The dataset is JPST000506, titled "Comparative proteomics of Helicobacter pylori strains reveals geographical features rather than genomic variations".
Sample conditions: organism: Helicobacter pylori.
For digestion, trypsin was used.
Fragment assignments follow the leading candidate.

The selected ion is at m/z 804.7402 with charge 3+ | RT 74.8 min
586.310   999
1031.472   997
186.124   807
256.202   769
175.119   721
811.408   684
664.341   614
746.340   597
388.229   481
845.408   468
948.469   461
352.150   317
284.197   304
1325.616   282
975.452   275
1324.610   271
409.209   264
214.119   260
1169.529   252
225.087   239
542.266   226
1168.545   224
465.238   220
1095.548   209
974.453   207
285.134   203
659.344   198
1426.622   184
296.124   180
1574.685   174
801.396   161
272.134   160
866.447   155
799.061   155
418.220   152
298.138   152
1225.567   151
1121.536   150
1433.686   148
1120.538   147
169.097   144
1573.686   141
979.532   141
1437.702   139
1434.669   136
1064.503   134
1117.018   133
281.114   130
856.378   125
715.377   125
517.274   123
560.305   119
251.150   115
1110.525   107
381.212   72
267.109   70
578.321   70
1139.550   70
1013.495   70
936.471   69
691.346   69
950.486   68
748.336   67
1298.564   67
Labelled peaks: 175.119 is y(1)+, 388.229 is y(3)+, 517.274 is y(4)+, 664.341 is y(5)+, 811.408 is y(6)+, 948.469 is y(7)+, 1095.548 is y(8)+, 1433.686 is y(11)+, 214.119 is b(2)+, 542.266 is b(5)+, 866.447 is b(8)+, 979.532 is b(9)+, 659.344 is b(12)++, 801.396 is b(14)++, 272.134 is y(2)-NH3+, 1110.525 is b(19)-H2O++, 186.124 is a(2)+, 799.061 is prec-NH3+++
Match: NVGDRPVQIGSH[Carbamidomethyl]FHFFEVNR
ID confidence: 70%
Other candidates: -